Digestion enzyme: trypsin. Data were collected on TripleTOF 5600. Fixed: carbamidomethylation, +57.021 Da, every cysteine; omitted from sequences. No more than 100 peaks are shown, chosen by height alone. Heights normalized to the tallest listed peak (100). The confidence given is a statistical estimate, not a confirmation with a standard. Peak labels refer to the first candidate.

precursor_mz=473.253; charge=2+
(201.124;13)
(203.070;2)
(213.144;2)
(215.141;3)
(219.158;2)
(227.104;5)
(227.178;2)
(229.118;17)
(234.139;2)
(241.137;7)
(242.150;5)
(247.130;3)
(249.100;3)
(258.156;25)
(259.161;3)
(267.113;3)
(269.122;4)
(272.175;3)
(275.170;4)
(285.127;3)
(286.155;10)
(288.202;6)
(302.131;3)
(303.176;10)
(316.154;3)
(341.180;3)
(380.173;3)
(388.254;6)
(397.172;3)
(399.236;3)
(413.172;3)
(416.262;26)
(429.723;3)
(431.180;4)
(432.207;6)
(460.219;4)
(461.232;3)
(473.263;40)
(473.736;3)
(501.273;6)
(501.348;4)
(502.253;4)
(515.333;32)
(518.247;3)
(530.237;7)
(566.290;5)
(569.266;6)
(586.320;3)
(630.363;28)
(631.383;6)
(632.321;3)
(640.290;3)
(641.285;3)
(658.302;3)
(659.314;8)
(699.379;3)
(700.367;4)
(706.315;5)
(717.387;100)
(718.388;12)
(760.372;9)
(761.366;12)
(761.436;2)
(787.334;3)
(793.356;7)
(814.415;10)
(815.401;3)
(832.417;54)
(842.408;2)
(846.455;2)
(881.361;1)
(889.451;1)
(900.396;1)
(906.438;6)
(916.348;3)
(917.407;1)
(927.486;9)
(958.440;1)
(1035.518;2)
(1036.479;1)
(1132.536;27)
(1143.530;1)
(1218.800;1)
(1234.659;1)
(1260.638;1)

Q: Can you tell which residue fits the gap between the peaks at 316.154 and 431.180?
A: The gap amounts to 115.026; the matching residue is aspartate (D) at residue mass 115.027.

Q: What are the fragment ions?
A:
201.124,a2
229.118,b2
242.150,int. LQ
286.155,y2-17
303.176,y2
316.154,b3
399.236,y3-17
413.172,b4-18
416.262,y3
431.180,b4
502.253,a5
515.333,y4
530.237,b5
630.363,y5
699.379,y6-18
700.367,y6-17
717.387,y6
718.388,y6 isotope
814.415,y7-18
815.401,y7-17
832.417,y7

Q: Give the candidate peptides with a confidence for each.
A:
1. LDSDVLQR | 0.99